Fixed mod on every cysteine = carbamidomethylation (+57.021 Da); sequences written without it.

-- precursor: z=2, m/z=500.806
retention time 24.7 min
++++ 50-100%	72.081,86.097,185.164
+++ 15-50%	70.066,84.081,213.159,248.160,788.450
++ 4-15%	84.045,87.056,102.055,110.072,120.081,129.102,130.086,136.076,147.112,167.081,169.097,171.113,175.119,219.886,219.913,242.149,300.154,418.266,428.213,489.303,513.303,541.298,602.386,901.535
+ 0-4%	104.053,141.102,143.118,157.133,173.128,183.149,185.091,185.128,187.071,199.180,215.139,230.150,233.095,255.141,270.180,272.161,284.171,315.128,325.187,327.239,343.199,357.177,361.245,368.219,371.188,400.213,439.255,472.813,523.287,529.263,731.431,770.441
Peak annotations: immonium L/I (86.10) | a2 (185.16) | immonium V (72.08) | y8 (788.45) | immonium K-NH3 (84.08) | b2 (213.16) | y2 (248.16) | y1-H2O (129.10) | y5 (489.30) | y4 (418.27) | int. LGE (300.15) | y1 (147.11) | y6 (602.39) | y9 (901.54) | immonium E-H2O (84.05) | y1-NH3 (130.09) | int. LG (171.11) | int. IAG (242.15) | immonium E (102.06) | y3 (361.25) | int. GE (187.07) | y7 (731.43) | b3 (270.18) | int. AGIT (343.20) | int. GIT (272.16) | int. IA (185.13) | int. LG-CO (143.12) | y2-H2O (230.15) | int. IA-CO (157.13) | int. IT (215.14) | y8-H2O (770.44)
Match: VLGEIAGITK
Conf.: secure
PTMs: none
Molecular formula: C45H81N11O14
Bonds covered: 9 of 9
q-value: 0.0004
Source protein: Exported protein 3 (PF3D7_1024800, Q8IJF6)
Species: Plasmodium falciparum
Specificity: one end was not made by the enzyme
Residues the ladder does not order: none

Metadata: The sample comes from Plasmodium falciparum 3D7. Experimental condition: material: asexual blood-stage parasites (saponin-isolated); genotype: PfCullin-2-cDDHA knock-in (HA-tagged); treatment: bait PfCullin-2-HA; extract: anti-HA immunoprecipitate. Cleaved with trypsin. Acquisition details: instrument Q Exactive HF, fragmentation HCD.